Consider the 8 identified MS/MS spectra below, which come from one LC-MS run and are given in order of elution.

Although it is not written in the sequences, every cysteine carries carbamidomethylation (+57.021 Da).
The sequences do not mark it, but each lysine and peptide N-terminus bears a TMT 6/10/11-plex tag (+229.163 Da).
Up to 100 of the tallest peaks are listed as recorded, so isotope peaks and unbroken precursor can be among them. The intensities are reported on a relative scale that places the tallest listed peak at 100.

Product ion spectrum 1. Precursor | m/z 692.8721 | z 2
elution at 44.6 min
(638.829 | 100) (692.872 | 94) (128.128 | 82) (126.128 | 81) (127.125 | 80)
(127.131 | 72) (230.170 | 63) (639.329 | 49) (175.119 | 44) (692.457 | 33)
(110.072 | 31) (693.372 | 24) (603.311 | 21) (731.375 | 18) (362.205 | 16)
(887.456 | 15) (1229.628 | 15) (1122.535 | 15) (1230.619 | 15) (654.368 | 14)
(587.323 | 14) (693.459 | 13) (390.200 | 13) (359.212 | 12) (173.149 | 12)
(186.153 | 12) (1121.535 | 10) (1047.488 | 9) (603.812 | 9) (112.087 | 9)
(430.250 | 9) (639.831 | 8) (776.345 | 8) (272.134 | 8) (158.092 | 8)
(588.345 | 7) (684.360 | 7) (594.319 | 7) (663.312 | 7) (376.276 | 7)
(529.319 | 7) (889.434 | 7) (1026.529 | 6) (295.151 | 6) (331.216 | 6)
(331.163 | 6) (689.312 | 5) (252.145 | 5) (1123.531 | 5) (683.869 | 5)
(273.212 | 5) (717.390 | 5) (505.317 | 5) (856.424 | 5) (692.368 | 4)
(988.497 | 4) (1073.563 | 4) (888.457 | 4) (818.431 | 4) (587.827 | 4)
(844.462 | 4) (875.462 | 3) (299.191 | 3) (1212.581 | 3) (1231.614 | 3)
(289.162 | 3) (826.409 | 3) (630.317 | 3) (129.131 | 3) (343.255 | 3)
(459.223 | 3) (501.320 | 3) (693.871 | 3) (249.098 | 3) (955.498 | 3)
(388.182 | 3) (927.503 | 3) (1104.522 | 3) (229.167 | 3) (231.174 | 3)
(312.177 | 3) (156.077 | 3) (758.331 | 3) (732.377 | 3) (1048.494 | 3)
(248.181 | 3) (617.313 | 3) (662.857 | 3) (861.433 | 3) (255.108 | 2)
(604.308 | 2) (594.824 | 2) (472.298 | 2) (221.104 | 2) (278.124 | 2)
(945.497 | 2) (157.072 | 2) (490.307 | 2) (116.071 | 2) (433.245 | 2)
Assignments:
175.119 y1
312.177 y2
654.368 y5
856.424 y7
955.498 y8
1026.529 y9
359.212 b1
430.250 b2
529.319 b3
731.375 b5
844.462 b6
945.497 b7
1073.563 b8
158.092 y1-NH3
295.151 y2-NH3
927.503 b7-H2O
331.216 a1
501.320 a3
683.869 parent-H2O 2+
684.360 parent-NH3 2+
692.872 parent 2+
110.072 immonium H
112.087 immonium R-NH3
230.170 intact tag
126.128 reporter
127.125 reporter
127.131 reporter
128.128 reporter
129.131 reporter
231.174 intact tag M+1
693.372 parent 2+ M+1
693.871 parent 2+ M+2
732.377 b5 M+1
Best candidate: EAVSDLTQHR (0.99)
Calculated mass: 1383.7309 Da
Protein: Inter-alpha-trypsin inhibitor heavy chain H1 (ITIH1, Q0VCM5)
Order not fixed by the main ion series: S4-D5

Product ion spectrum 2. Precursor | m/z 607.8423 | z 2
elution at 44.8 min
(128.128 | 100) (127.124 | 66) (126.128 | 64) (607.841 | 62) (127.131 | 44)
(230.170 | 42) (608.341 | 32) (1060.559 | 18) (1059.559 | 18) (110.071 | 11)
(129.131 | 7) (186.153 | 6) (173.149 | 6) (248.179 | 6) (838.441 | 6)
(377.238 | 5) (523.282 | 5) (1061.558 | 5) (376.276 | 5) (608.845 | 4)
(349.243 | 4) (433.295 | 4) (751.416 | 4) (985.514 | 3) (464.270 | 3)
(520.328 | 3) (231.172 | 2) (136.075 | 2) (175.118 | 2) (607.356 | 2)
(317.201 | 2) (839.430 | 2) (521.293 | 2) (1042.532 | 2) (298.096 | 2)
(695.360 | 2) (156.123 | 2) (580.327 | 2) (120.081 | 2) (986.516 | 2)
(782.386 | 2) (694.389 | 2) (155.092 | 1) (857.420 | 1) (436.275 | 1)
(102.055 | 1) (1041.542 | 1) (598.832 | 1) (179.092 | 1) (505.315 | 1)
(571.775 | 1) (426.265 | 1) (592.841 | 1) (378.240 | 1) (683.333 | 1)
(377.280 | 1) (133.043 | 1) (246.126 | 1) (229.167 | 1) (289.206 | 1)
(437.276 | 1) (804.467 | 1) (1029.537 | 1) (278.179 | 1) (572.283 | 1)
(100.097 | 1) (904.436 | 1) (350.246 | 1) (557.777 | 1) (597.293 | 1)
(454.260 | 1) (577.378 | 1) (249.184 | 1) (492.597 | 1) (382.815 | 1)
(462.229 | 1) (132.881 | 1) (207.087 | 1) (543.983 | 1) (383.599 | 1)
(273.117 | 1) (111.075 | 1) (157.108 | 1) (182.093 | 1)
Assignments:
376.276 y1
433.295 y2
520.328 y3
694.389 y5
751.416 y6
838.441 y7
377.238 b1
464.270 b2
521.293 b3
695.360 b5
782.386 b6
349.243 a1
436.275 a2
598.832 parent-H2O 2+
607.841 parent 2+
120.081 immonium F
230.170 intact tag
126.128 reporter
127.124 reporter
127.131 reporter
128.128 reporter
129.131 reporter
231.172 intact tag M+1
350.246 a1 M+1
377.280 y1 M+1
378.240 b1 M+1
437.276 a2 M+1
608.341 parent 2+ M+1
608.845 parent 2+ M+2
Best candidate: FSGSSSGK (0.99)
Calculated mass: 1213.6708 Da
Order not fixed by the main ion series: none

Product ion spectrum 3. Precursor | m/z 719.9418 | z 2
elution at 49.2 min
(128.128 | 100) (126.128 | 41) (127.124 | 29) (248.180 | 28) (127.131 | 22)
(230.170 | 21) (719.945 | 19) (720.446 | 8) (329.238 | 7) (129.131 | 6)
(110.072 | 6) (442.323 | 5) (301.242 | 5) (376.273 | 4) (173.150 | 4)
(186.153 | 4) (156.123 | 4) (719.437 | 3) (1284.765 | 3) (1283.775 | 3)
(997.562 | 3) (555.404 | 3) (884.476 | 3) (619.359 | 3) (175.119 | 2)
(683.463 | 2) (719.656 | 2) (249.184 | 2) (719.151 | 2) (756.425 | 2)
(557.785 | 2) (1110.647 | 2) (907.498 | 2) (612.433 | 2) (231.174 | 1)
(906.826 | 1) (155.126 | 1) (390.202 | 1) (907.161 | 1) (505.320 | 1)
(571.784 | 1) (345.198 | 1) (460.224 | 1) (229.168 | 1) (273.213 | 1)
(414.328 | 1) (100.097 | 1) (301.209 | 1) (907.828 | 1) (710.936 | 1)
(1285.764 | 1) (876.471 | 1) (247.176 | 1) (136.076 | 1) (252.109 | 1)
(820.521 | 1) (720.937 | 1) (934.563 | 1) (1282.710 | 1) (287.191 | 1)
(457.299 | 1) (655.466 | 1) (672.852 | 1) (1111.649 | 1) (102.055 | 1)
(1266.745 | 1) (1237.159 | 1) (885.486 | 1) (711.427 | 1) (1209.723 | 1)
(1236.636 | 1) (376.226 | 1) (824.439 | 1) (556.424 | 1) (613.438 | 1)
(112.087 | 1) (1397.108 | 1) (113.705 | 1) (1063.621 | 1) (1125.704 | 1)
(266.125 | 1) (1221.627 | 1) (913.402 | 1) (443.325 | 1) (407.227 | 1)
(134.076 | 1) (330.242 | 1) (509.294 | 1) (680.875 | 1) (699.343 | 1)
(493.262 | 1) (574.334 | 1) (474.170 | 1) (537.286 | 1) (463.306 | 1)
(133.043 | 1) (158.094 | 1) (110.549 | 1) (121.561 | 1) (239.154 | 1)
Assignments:
376.273 y1
505.320 y2
619.359 y3
756.425 y4
884.476 y6
997.562 y7
1110.647 y8
329.238 b1
442.323 b2
555.404 b3
612.433 b4
683.463 b5
820.521 b6
934.563 b7
1063.621 b8
301.242 a1
414.328 a2
655.466 a5
710.936 parent-H2O 2+
711.427 parent-NH3 2+
719.945 parent 2+
266.125 internal-GAH
102.055 immonium E
110.072 immonium H
230.170 intact tag
126.128 reporter
127.124 reporter
127.131 reporter
128.128 reporter
129.131 reporter
231.174 intact tag M+1
330.242 b1 M+1
443.325 b2 M+1
613.438 b4 M+1
720.446 parent 2+ M+1
885.486 y6 M+1
1111.649 y8 M+1
Best candidate: VILGAHNEK (0.99)
Calculated mass: 1437.8709 Da
Protein: Plasminogen (PLG, P06868)
Order not fixed by the main ion series: none

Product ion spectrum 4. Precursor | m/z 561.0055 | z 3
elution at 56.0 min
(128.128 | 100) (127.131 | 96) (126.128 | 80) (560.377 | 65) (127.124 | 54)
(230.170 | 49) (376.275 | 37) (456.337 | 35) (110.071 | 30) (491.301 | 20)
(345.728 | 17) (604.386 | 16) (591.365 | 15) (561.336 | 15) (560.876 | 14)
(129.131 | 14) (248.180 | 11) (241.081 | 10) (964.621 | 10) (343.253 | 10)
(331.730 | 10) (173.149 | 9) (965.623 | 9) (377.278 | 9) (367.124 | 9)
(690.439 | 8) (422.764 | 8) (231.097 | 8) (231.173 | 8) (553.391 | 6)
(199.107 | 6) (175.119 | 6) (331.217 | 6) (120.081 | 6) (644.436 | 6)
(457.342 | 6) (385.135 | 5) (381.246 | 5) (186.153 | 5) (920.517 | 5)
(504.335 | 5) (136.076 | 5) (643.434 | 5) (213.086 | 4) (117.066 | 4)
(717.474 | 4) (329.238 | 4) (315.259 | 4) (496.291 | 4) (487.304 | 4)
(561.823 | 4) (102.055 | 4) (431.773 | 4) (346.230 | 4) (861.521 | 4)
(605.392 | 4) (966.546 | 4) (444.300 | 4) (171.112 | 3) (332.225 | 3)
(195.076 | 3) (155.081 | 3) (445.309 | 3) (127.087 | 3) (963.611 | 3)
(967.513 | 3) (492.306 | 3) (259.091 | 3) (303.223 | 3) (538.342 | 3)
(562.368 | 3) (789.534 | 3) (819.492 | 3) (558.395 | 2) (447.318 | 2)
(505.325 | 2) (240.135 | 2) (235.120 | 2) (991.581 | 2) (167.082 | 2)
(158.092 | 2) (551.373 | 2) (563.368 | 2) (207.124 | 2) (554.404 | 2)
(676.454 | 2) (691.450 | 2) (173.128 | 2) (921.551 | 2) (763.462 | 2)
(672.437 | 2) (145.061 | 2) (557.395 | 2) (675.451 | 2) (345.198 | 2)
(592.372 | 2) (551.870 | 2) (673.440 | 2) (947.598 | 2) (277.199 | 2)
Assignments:
376.275 y1
504.335 y2
591.365 y3
920.517 y6
343.253 b1
456.337 b2
553.391 b3
345.728 b4 2+
381.246 b5 2+
431.773 b6 2+
991.581 b7
496.291 b7 2+
487.304 y2-NH3
672.437 b4-H2O
422.764 b6-H2O 2+
315.259 a1
102.055 immonium E
110.071 immonium H
230.170 intact tag
126.128 reporter
127.124 reporter
127.131 reporter
128.128 reporter
129.131 reporter
231.173 intact tag M+1
346.230 b4 2+ M+1
377.278 y1 M+1
457.342 b2 M+1
592.372 y3 M+1
Best candidate: LLPHATEVSQK (0.99)
Calculated mass: 1679.9976 Da
Protein: Apolipoprotein A-IV (APOA4, Q32PJ2)
Order not fixed by the main ion series: none

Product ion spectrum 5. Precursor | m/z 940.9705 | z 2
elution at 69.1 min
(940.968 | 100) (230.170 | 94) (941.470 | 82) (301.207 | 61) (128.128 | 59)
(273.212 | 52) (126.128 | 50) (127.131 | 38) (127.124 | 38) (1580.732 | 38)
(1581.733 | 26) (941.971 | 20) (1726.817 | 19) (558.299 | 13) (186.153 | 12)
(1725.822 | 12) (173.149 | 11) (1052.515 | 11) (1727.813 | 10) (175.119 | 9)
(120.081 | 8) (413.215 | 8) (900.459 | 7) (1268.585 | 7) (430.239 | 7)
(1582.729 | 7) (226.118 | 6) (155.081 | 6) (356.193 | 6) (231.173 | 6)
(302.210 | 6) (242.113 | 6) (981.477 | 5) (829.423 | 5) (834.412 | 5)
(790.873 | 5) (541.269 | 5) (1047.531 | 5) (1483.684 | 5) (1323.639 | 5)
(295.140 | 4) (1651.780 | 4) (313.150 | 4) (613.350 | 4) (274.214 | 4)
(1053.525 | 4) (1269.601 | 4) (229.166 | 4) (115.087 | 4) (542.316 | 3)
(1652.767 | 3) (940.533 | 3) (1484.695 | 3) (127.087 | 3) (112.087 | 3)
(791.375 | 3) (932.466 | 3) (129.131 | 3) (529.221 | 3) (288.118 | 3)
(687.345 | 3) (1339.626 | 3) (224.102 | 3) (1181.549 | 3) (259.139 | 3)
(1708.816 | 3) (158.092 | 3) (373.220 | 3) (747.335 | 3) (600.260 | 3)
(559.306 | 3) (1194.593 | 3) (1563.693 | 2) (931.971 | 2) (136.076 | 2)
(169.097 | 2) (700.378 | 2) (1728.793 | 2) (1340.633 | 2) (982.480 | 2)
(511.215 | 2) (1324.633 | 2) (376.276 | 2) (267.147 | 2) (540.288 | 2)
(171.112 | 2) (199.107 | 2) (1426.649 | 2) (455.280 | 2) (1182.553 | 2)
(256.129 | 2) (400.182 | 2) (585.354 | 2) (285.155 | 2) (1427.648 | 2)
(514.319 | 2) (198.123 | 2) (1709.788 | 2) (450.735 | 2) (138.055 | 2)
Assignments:
175.119 y1
373.220 y3
430.239 y4
558.299 y5
687.345 y6
834.412 y7
981.477 y8
1052.515 y9
1181.549 y10
1268.585 y11
1339.626 y12
1426.649 y13
1483.684 y14
1580.732 y15
790.873 y15 2+
301.207 b1
455.280 b3
542.316 b4
613.350 b5
700.378 b6
829.423 b7
900.459 b8
1047.531 b9
1194.593 b10
1323.639 b11
158.092 y1-NH3
259.139 y2-NH3
356.193 y3-NH3
413.215 y4-NH3
540.288 y5-H2O
541.269 y5-NH3
1563.693 y15-NH3
273.212 a1
514.319 a4
585.354 a5
931.971 parent-H2O 2+
932.466 parent-NH3 2+
940.968 parent 2+
127.087 internal-PG-CO
155.081 internal-PG
171.112 internal-PT-CO
199.107 internal-PT
224.102 internal-PGS-H2O
242.113 internal-PGS
256.129 internal-GPT
288.118 internal-ASE
313.150 internal-PGSA
400.182 internal-PGSAS
529.221 internal-PGSASE
112.087 immonium R-NH3
120.081 immonium F
230.170 intact tag
126.128 reporter
127.124 reporter
127.131 reporter
128.128 reporter
129.131 reporter
231.173 intact tag M+1
274.214 a1 M+1
302.210 b1 M+1
559.306 y5 M+1
791.375 y15 2+ M+1
941.470 parent 2+ M+1
941.971 parent 2+ M+2
982.480 y8 M+1
1053.525 y9 M+1
1182.553 y10 M+1
1324.633 b11 M+1
1340.633 y12 M+1
1427.648 y13 M+1
1484.695 y14 M+1
1581.733 y15 M+1
1582.729 y15 M+2
Best candidate: APGSASEAFFEQGPTR (0.99)
Calculated mass: 1879.9267 Da
Protein: ferroxidase (CP, A0A3Q1NJB1)
Order not fixed by the main ion series: P14-T15

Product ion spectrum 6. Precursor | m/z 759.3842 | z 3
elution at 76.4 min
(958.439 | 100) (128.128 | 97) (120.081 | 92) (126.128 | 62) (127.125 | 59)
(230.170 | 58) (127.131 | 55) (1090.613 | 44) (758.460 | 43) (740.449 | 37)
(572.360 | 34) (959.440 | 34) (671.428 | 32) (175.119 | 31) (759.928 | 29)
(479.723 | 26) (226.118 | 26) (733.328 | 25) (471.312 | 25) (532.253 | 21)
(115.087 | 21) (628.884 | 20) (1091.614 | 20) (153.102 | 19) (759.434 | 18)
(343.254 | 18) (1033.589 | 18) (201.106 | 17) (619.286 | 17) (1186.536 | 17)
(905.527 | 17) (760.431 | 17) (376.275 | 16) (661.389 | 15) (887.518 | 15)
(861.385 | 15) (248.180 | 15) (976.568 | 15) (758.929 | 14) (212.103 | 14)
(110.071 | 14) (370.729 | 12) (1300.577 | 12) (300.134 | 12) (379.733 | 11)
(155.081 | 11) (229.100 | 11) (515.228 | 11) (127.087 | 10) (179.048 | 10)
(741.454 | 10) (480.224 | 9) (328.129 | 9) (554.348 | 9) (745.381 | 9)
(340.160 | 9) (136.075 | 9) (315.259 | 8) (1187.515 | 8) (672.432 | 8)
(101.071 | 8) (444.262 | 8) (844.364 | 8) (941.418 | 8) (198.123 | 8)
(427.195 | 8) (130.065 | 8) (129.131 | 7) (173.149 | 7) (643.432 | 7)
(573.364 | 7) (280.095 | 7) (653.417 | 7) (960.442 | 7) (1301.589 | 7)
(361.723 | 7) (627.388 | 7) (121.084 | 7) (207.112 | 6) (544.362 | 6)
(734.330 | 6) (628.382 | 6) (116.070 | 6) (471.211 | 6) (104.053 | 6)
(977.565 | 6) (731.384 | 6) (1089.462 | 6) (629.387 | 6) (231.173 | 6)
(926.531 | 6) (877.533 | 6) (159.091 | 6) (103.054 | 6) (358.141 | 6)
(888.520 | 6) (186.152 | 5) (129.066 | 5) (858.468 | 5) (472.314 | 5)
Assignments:
175.119 y1
532.253 y4
619.286 y5
733.328 y6
861.385 y7
958.439 y8
479.723 y8 2+
1186.536 y10
1300.577 y12
343.254 b1
471.312 b2
572.360 b3
671.428 b4
905.527 b6
976.568 b7
1033.589 b8
1090.613 b9
515.228 y4-NH3
844.364 y7-NH3
941.418 y8-NH3
471.211 y8-NH3 2+
554.348 b3-H2O
653.417 b4-H2O
740.449 b5-H2O
887.518 b6-H2O
315.259 a1
544.362 a3
643.432 a4
877.533 a6
127.087 internal-GP-CO
129.066 internal-AG
155.081 internal-GP
198.123 internal-PQ-CO
201.106 internal-PM-CO
212.103 internal-GGP
226.118 internal-PQ
229.100 internal-PM
340.160 internal-PQN
358.141 internal-PME
427.195 internal-PQNS
101.071 immonium Q
104.053 immonium M
120.081 immonium F
230.170 intact tag
126.128 reporter
127.125 reporter
127.131 reporter
128.128 reporter
129.131 reporter
121.084 immonium F M+1
231.173 intact tag M+1
472.314 b2 M+1
480.224 y8 2+ M+1
573.364 b3 M+1
672.432 b4 M+1
734.330 y6 M+1
741.454 b5-H2O M+1
888.520 b6-H2O M+1
959.440 y8 M+1
960.442 y8 M+2
977.565 b7 M+1
1091.614 b9 M+1
1301.589 y12 M+1
Best candidate: IQTVSFAGGPMPQNSPMER (0.99)
Calculated mass: 2275.1292 Da
Order not fixed by the main ion series: S5-F6, P10-M11, P16-E18

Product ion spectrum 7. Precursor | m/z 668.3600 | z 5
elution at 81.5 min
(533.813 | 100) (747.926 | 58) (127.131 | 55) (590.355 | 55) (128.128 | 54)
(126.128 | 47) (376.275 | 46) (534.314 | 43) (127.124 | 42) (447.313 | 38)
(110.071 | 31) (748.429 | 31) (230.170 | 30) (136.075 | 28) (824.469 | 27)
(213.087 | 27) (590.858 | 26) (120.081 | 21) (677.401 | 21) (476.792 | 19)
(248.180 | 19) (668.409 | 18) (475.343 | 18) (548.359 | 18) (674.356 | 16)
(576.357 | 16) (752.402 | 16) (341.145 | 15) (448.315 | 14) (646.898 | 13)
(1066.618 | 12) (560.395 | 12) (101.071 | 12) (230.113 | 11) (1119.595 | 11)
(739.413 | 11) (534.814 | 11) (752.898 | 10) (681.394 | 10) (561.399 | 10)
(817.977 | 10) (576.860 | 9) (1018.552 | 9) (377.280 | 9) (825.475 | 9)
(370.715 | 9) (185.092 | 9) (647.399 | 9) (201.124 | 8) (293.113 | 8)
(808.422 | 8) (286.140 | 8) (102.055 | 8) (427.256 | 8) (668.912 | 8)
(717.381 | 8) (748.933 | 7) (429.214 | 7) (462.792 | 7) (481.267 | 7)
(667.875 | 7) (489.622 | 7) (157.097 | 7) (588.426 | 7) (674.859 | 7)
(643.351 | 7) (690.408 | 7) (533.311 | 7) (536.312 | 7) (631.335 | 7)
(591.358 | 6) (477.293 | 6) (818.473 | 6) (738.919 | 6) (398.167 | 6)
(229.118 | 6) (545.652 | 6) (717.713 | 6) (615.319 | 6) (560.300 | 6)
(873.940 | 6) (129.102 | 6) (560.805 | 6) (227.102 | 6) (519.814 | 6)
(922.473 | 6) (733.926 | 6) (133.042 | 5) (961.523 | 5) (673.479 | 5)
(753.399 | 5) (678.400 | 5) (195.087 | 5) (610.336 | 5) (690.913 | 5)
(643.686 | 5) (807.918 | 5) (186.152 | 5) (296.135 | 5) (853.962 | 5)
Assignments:
376.275 y1
447.313 y2
548.359 y3
677.401 y4
824.469 y5
961.523 y6
481.267 y6 2+
1018.552 y7
1119.595 y8
560.300 y8 2+
674.356 y10 2+
752.402 y12 2+
873.940 y14 2+
922.473 y15 2+
615.319 y15 3+
370.715 b4 2+
427.256 b5 2+
476.792 b6 2+
1066.618 b7
533.813 b7 2+
590.355 b8 2+
646.898 b9 2+
690.408 b10 2+
747.926 b11 2+
853.962 b13 2+
807.918 y13-NH3 2+
738.919 b11-H2O 2+
739.413 b11-NH3 2+
129.102 internal-GV-CO
157.097 internal-GV
185.092 internal-DP-CO
195.087 internal-GH
201.124 internal-LS
213.087 internal-DP
229.118 internal-VE
286.140 internal-GVE
296.135 internal-TGH
341.145 internal-PDQ
398.167 internal-PDQG
101.071 immonium Q
102.055 immonium E
110.071 immonium H
120.081 immonium F
230.170 intact tag
126.128 reporter
127.124 reporter
127.131 reporter
128.128 reporter
377.280 y1 M+1
448.315 y2 M+1
477.293 b6 2+ M+1
534.314 b7 2+ M+1
534.814 b7 2+ M+2
560.805 y8 2+ M+1
590.858 b8 2+ M+1
591.358 b8 2+ M+2
647.399 b9 2+ M+1
674.859 y10 2+ M+1
678.400 y4 M+1
690.913 b10 2+ M+1
748.429 b11 2+ M+1
748.933 b11 2+ M+2
752.898 y12 2+ M+1
753.399 y12 2+ M+2
808.422 y13-NH3 2+ M+1
825.475 y5 M+1
Best candidate: RPQELVNLLSDPDQGVEVTGHFETAK (0.99)
Calculated mass: 3336.7720 Da
Protein: Inter-alpha-trypsin inhibitor heavy chain H4 (ITIH4, Q3T052)
Order not fixed by the main ion series: R1-E4, G15-V16, E17-V18

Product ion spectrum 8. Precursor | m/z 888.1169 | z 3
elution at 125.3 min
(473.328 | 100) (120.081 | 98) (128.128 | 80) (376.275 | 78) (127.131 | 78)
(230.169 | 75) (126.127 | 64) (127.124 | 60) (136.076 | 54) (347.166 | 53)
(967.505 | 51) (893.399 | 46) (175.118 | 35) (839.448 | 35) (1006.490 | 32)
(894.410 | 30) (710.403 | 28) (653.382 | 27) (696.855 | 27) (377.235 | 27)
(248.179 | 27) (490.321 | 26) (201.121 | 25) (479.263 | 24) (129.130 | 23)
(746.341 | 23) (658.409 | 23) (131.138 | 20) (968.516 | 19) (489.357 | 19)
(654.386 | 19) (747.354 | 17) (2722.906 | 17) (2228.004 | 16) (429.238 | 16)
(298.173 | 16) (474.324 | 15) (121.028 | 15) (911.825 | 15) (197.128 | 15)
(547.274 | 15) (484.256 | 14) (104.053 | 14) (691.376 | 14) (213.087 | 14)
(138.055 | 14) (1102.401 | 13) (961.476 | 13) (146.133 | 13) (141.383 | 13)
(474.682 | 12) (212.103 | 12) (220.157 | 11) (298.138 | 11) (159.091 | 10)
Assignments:
175.118 y1
347.166 y3
746.341 y7
893.399 y8
1006.490 y9
377.235 b1
490.321 b2
653.382 b3
710.403 b4
839.448 b5
967.505 b6
120.081 immonium F
136.076 immonium Y
230.169 intact tag
126.127 reporter
127.124 reporter
127.131 reporter
128.128 reporter
129.130 reporter
131.138 reporter
654.386 b3 M+1
968.516 b6 M+1
Best candidate: FLYGEQVDGTAFVIFGVQDGDR (0.99)
Calculated mass: 2661.3278 Da
Protein: Complement C3 (C3, Q2UVX4)
Order not fixed by the main ion series: V7-V13, G16-D19, G20-D21

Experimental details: Species: Bos taurus. The study asks how the plasma proteome of dairy cows changes during the transition from late pregnancy to early lactation, and whether it differs between over-conditioned (high body condition score) and normal cows. Plasma from 5 cows per group at days -49, +7 and +21 relative to calving was measured by TMT 10plex quantitative proteomics, with a pooled internal standard in each plex. Proteins were proteolysed with trypsin. Which instrument? Q Exactive Plus.